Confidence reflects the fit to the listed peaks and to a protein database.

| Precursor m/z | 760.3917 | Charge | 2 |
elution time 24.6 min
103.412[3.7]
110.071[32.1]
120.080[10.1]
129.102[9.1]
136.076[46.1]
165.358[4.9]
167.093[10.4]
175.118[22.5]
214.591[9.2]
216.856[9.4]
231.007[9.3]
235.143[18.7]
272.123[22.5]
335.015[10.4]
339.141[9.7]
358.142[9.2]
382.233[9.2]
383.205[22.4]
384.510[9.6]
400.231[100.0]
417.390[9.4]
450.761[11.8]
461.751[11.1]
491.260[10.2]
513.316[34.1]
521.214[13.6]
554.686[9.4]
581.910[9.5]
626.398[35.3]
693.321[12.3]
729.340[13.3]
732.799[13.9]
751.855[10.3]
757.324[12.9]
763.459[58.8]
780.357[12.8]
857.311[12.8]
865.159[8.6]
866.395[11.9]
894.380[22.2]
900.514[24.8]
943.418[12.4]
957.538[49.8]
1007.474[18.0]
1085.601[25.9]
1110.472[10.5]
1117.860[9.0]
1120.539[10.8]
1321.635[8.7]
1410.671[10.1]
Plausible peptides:
- GDVYQGHHLLPGAR: 99%
Modifications: none
Theoretical neutral mass: 1518.7692 Da
Intensity explained: 64%
Backbone bonds with an ion: 9 of 13
Measured neutral mass: 1518.769 Da
Fragment assignments:
- 110.071: immonium H
- 136.076: immonium Y
- 175.118: y1
- 272.123: b3
- 382.233: y7^2
- 383.205: y4-17
- 400.231: y4
- 450.761: y8^2
- 513.316: y5
- 626.398: y6
- 757.324: b7
- 763.459: y7
- 866.395: a8
- 894.380: b8
- 900.514: y8
- 957.538: y9
- 1007.474: b9
- 1085.601: y10
- 1120.539: b10

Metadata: Sample conditions: run type: standard. MS2 fragmentation method: HCD. Sample: chemically synthesised peptides.